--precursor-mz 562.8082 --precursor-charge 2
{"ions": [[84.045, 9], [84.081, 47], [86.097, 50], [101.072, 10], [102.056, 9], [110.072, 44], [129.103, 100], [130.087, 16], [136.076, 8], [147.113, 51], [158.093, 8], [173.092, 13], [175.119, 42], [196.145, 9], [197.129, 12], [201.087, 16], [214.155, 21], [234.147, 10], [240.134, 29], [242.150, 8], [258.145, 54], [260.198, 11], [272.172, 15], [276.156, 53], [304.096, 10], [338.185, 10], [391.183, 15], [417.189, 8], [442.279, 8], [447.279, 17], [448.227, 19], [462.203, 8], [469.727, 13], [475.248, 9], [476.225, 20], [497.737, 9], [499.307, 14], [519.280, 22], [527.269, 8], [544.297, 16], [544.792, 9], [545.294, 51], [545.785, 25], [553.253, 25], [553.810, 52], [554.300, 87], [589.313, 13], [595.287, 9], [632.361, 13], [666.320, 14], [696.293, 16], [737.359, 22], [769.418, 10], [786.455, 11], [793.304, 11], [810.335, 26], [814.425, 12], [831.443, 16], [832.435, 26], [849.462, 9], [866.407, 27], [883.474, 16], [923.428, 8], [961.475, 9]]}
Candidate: QLNHIKDEK
Estimated confidence: 0.99
Next best: none in contention
Mods: none
Formula: C48H81N15O16
Explained intensity: 58%
Cleavages seen: 7 of 8
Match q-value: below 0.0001
Taxon: Homo sapiens
Identified fragments:
imm E-H2O: 84.045
imm K-NH3: 84.081
imm L/I: 86.097
a(1): 101.072
imm E: 102.056
imm H: 110.072
y(1)-H2O: 129.103
y(1)-NH3: 130.087
y(1): 147.113
a(2): 214.155
b(2): 242.150
y(2)-H2O: 258.145
y(2): 276.156
b(3)-H2O: 338.185
y(3): 391.183
b(4)-H2O: 475.248
b(4)-NH3: 476.225
y(4): 519.280
prec-H2O(2+): 553.810
prec-NH3(2+): 554.300
b(5)-NH3: 589.313
y(5): 632.361
y(6): 769.418
b(7)-H2O: 831.443
b(7)-NH3: 832.435
b(7): 849.462
y(7): 883.474
b(8)-NH3: 961.475

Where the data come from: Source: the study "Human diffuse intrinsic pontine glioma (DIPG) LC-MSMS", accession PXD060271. In terms of species, the sample is from Homo sapiens. Digested with trypsin. MS/MS on Q Exactive HF, fragmentation by HCD.